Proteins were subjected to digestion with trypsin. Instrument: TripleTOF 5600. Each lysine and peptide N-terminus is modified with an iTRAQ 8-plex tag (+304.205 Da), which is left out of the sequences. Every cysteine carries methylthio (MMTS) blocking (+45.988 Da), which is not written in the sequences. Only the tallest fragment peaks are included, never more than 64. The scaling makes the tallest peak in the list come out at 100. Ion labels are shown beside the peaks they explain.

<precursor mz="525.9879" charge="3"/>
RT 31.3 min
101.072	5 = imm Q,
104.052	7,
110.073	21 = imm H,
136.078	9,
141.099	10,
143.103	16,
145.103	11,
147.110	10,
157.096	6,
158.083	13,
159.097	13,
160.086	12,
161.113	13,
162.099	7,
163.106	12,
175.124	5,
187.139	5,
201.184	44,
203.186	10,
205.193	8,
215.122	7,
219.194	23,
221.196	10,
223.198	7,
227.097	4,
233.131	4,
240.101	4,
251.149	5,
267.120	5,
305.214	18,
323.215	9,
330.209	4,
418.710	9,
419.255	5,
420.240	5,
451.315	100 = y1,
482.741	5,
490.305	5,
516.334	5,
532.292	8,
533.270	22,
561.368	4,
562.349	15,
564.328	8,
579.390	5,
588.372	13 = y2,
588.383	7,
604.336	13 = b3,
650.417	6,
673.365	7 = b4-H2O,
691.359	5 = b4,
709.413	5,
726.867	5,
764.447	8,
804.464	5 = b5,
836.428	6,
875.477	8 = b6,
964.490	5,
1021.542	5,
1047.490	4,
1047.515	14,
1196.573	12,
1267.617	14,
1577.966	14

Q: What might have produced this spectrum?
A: GQNSLALHK
Est. probability: 98%

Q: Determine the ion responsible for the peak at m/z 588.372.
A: For m/z 588.372, the assignment is y2: the last 2 residues (HK), charge 1+.

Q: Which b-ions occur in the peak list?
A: b3, b4, b5 and b6.

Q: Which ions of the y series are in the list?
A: y1 and y2.

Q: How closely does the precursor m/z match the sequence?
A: m/z calculated: 525.9857. Resulting error: +4.1 ppm.